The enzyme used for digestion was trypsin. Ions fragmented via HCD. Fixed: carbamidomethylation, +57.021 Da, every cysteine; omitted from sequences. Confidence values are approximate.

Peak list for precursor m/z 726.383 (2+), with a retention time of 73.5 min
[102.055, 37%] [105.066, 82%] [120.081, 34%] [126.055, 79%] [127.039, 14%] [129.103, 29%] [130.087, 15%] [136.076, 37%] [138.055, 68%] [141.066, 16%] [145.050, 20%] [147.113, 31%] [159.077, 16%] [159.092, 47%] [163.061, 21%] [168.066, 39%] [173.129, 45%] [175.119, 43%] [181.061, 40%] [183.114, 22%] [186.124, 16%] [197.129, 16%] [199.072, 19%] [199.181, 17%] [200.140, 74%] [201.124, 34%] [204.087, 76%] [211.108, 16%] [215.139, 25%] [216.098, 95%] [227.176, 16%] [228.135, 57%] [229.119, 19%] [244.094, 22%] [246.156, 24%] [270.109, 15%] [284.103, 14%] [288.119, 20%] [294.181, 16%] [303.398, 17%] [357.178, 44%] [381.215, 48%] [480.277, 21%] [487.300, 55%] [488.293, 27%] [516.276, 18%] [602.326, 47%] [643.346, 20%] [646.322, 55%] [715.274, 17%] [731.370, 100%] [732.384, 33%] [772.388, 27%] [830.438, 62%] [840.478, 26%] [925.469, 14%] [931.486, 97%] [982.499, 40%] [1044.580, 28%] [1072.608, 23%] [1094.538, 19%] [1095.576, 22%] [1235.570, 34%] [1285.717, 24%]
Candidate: INELGFIETPYR (prob. 90%)
Modifications: none; Elemental formula: C67H102N16O20; Matched intensity: 19%; Cleavages seen: 5 of 11; Neutral mass: 1450.751 Da; Order not fixed by the main ion series: I1-N2, F6-Y11
Explained peaks:
[102.055, 37%][imm E] [105.066, 82%][?] [120.081, 34%][imm F] [126.055, 79%][?] [127.039, 14%][?] [129.103, 29%][?] [130.087, 15%][?] [136.076, 37%][imm Y] [138.055, 68%][?] [141.066, 16%][?] [145.050, 20%][?] [147.113, 31%][?] [159.077, 16%][?] [159.092, 47%][?] [163.061, 21%][?] [168.066, 39%][?] [173.129, 45%][?] [175.119, 43%][y1] [181.061, 40%][?] [183.114, 22%][?] [186.124, 16%][?] [197.129, 16%][?] [199.072, 19%][?] [199.181, 17%][?] [200.140, 74%][a2] [201.124, 34%][?] [204.087, 76%][?] [211.108, 16%][b2-NH3] [215.139, 25%][?] [216.098, 95%][?] [227.176, 16%][?] [228.135, 57%][b2] [229.119, 19%][?] [244.094, 22%][?] [246.156, 24%][?] [270.109, 15%][?] [284.103, 14%][?] [288.119, 20%][?] [294.181, 16%][?] [303.398, 17%][?] [357.178, 44%][b3] [381.215, 48%][?] [480.277, 21%][?] [487.300, 55%][?] [488.293, 27%][?] [516.276, 18%][?] [602.326, 47%][?] [643.346, 20%][?] [646.322, 55%][?] [715.274, 17%][?] [731.370, 100%][?] [732.384, 33%][?] [772.388, 27%][?] [830.438, 62%][?] [840.478, 26%][?] [925.469, 14%][y7] [931.486, 97%][?] [982.499, 40%][y8] [1044.580, 28%][?] [1072.608, 23%][?] [1094.538, 19%][?] [1095.576, 22%][y9] [1235.570, 34%][?] [1285.717, 24%][?]